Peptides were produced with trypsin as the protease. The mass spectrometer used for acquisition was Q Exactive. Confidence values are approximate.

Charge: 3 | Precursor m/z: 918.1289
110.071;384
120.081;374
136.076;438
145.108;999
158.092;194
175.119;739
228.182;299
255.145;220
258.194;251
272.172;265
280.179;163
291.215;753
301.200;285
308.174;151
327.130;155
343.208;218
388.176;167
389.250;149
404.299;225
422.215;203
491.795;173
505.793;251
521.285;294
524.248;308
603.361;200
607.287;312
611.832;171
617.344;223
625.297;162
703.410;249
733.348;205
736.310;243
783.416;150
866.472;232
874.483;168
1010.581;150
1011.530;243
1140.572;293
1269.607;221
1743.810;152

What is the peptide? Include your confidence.
1. (+144.10)-YSETLK(+144.10)PDNFEESGYTFIAPR, 99%

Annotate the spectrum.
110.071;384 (?)
120.081;374 (F immonium)
136.076;438 (Y immonium)
145.108;999 (cleaved tag)
158.092;194 (y1-NH3)
175.119;739 (y1)
228.182;299 (?)
255.145;220 (y2-NH3)
258.194;251 (?)
272.172;265 (y2)
280.179;163 (a1)
291.215;753 (?)
301.200;285 (?)
308.174;151 (b1)
327.130;155 (internal-PDN)
343.208;218 (y3)
388.176;167 (?)
389.250;149 (?)
404.299;225 (?)
422.215;203 (?)
491.795;173 (?)
505.793;251 (b6(2+))
521.285;294 (?)
524.248;308 (b3)
603.361;200 (y5)
607.287;312 (b4-H2O)
611.832;171 (b8(2+))
617.344;223 (?)
625.297;162 (b4)
703.410;249 (?)
733.348;205 (?)
736.310;243 (?)
783.416;150 (?)
866.472;232 (?)
874.483;168 (?)
1010.581;150 (b6)
1011.530;243 (y9)
1140.572;293 (y10)
1269.607;221 (y11)
1743.810;152 (?)